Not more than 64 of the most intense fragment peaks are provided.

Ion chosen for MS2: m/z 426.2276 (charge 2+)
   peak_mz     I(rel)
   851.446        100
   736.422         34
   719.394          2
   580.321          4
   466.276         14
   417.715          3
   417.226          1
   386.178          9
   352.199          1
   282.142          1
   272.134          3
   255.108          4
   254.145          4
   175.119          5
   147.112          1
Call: DRNPPPR
Conf.: very high
Could also be: -
Modified residues: none; Backbone bonds with an ion: 4 of 6; Organism: Caenorhabditis elegans; Observed mass: 850.441 Da
Fragment assignments:
175.119 y1
255.108 b2-NH3
272.134 b2
352.199 y3-NH3
386.178 b3
417.226 precursor-H2O++
417.715 precursor-NH3++
466.276 y4
580.321 y5
719.394 y6-NH3
736.422 y6
851.446 precursor

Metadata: Taxon: Caenorhabditis elegans. Conditions of this sample: material: whole worm lysate, RNA bait pulldown; time: gravid adult; medium: NGM plates with E. coli HB101. Digest: trypsin. Recorded on Q Exactive. Charge deconvolution was applied to those fragments whose charge was readable.